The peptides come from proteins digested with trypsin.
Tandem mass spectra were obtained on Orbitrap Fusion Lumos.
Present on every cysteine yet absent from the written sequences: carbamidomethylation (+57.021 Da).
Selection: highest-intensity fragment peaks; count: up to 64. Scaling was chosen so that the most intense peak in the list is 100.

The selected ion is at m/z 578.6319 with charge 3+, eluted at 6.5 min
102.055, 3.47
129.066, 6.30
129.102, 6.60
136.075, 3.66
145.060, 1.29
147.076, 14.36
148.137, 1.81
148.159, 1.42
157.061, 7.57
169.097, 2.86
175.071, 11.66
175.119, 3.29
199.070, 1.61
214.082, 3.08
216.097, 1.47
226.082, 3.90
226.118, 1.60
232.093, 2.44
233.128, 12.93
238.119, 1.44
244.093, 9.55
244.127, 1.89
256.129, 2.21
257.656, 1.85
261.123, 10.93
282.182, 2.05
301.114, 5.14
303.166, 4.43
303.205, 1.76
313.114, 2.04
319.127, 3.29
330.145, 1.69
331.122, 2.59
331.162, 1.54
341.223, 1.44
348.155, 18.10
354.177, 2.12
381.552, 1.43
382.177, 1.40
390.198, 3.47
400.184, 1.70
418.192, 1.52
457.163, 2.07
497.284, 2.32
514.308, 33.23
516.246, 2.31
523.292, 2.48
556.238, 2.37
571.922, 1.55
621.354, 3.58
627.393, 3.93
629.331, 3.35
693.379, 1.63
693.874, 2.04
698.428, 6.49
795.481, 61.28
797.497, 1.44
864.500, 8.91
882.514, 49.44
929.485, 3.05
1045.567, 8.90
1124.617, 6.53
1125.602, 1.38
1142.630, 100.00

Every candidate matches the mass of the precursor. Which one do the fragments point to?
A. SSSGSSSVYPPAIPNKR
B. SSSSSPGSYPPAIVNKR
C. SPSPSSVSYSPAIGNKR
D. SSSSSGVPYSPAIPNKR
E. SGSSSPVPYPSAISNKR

Candidate D. Count the b and y ions that match: 9 for A, 4 for B, 1 for C, 13 for D and 4 for E.

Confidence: firm, 99%
Fragment assignments:
175.119 → y1
514.308 → y4
257.656 → y4^2
627.393 → y5
698.428 → y6
795.481 → y7
882.514 → y8
1045.567 → y9
523.292 → y9^2
1142.630 → y10
621.354 → y11^2
693.379 → y13^2
175.071 → b2
497.284 → y4-17
864.500 → y8-18
1124.617 → y10-18
1125.602 → y10-17
157.061 → b2-18
244.093 → b3-18
331.122 → b4-18
147.076 → a2
145.060 → int(SG)
169.097 → int(PA)
214.082 → int(SSG-18)
226.118 → int(SGV-18)
232.093 → int(SSG)
233.128 → int(PY-28)
238.119 → int(SPA-18)
244.127 → int(SGV)
256.129 → int(SPA)
261.123 → int(PY)
282.182 → int(PAI)
319.127 → int(SSSG)
330.145 → int(PYS-18)
331.162 → int(SSGV)
348.155 → int(PYS)
516.246 → int(PYSPA)
629.331 → int(PYSPAI)
136.075 → imm(Y)